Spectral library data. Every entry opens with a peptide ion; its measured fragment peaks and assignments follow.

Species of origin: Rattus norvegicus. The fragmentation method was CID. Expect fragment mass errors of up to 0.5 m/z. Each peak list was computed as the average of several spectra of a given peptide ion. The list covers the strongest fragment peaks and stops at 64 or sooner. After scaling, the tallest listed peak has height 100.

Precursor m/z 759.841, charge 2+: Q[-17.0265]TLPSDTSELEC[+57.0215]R
335.20|10.8 y2
374.40|3.6
464.30|17.5 y3
544.50|2.9
558.40|2.8
577.20|15.2 y4
578.50|3.2
588.30|20.9 y10-H2O 2+
597.50|100.0 y10 2+
598.40|4.2
625.40|3.3 b6
627.30|4.7
636.50|3.0
645.30|7.4
654.00|4.6
682.90|3.6
689.10|10.9 y5-NH3
695.20|2.7
696.90|4.0
701.30|3.3
702.80|3.6
706.40|6.1 y5
707.30|2.9 y5 iso1
711.50|3.3
716.50|2.9
722.50|2.8
724.70|2.7
726.30|10.2 b7
727.40|4.7 b7 iso1
728.50|3.1
730.20|4.2
732.60|3.6
733.70|3.8
737.70|3.1
739.00|7.6
740.10|10.3
741.50|18.0
742.40|15.0
743.10|4.5
744.00|3.9
746.50|3.3
747.10|5.9
747.80|3.6
749.20|5.1
749.90|11.6
750.80|5.0
793.30|7.8 y6
858.20|3.5
859.30|4.3
893.00|2.7
894.10|5.6
919.60|4.2
921.10|3.7
924.20|8.8 b9-H2O
942.10|4.5
959.30|3.3
976.30|2.9
1009.30|3.9 y8
1055.20|12.4 b10
1056.30|4.6 b10 iso1
1143.30|7.8
1144.30|4.8
1184.30|10.7 b11
1185.30|3.9 b11 iso1
Confidence: firm